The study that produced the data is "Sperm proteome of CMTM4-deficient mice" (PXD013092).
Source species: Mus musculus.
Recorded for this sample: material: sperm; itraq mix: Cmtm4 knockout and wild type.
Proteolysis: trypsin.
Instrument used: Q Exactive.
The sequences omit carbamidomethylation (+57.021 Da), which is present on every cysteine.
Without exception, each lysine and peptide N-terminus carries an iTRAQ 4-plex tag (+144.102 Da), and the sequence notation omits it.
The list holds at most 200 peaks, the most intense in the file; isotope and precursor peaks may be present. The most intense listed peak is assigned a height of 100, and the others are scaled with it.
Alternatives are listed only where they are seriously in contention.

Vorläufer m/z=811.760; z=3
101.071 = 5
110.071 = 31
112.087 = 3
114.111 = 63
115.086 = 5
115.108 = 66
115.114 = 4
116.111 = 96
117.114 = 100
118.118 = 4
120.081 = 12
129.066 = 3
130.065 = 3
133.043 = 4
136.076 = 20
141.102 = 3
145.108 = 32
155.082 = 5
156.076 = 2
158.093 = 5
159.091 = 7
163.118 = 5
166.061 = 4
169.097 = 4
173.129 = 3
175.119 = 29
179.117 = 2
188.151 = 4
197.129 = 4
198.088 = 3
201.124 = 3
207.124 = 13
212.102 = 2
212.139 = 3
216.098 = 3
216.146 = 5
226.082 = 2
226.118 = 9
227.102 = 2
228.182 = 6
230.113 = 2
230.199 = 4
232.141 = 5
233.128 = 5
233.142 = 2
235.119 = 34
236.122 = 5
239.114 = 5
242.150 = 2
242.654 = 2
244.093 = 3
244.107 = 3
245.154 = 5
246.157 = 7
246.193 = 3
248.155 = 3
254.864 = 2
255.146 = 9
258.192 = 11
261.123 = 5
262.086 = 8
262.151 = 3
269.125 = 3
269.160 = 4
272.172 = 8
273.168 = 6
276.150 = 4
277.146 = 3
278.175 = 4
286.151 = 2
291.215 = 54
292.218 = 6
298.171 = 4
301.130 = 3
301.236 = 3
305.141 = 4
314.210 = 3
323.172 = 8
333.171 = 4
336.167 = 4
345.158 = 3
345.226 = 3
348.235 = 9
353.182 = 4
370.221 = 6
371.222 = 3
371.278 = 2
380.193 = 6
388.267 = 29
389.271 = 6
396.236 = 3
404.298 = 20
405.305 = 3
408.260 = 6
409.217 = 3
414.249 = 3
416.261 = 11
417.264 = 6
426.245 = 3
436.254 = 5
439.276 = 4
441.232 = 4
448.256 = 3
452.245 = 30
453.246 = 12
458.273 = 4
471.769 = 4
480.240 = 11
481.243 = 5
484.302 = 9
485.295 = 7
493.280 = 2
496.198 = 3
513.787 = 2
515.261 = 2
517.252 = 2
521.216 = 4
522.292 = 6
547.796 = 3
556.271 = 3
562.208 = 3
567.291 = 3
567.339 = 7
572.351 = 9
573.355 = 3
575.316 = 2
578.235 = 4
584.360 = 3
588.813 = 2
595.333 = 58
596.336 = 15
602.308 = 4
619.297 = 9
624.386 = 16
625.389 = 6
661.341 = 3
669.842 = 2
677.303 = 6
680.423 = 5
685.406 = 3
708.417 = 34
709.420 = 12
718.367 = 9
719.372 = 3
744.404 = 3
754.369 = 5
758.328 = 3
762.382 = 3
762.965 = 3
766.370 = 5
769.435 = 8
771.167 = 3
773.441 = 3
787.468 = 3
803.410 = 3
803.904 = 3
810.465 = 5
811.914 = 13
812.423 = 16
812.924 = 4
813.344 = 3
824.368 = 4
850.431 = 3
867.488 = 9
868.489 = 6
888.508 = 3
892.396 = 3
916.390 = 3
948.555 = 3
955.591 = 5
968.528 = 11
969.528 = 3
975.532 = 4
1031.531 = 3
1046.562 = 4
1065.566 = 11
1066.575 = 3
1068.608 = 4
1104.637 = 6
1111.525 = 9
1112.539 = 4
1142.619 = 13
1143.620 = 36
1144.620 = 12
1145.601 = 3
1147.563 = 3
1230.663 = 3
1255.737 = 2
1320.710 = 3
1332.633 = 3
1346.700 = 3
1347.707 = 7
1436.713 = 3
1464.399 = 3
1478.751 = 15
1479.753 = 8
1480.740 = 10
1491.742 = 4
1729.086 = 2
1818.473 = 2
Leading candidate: AGPPQIPHTCYVTGWGYIK
Chance of being right: 99%
Modified residues: only the fixed ones | Elemental formula: C108[13C]6H169N27[15N]2O28S | Matched intensity: 48% | Taxon: Mus musculus | Residues whose order the peaks leave open: P4-Q5, P7-H8, Y11-V12, G14-W15, G16-Y17
Peak identities: 101.07: imm Q, 110.07: imm H, 114.11: tag reporter, 115.11: tag reporter, 115.11: tag reporter, 116.11: tag reporter, 117.11: tag reporter, 118.12: tag reporter isotope, 133.04: imm C(cam), 136.08: imm Y, 145.11: tag ion, 159.09: imm W, 188.15: a1, 216.15: b1, 273.17: b2, 291.22: y1, 292.22: y1 isotope, 301.13: int(GWG), 323.17: int(PPQ), 336.17: int(PHT), 345.16: int(TGW), 370.22: b3, 371.22: b3 isotope, 380.19: int(GPPQ), 404.30: y2, 405.31: y2 isotope, 436.25: int(PPQI), 471.77: b8++, 496.20: int(PHTC), 522.29: b9++, 562.21: int(HTCY), 567.34: a5, 595.33: b5, 596.34: b5 isotope, 602.31: b10++, 624.39: y4, 625.39: y4 isotope, 680.42: a6, 708.42: b6, 709.42: b6 isotope, 758.33: int(PHTCYV), 803.41: b14-H2O++, 867.49: y6, 868.49: y6 isotope, 968.53: y7, 969.53: y7 isotope, 1230.66: y9, 1491.74: y11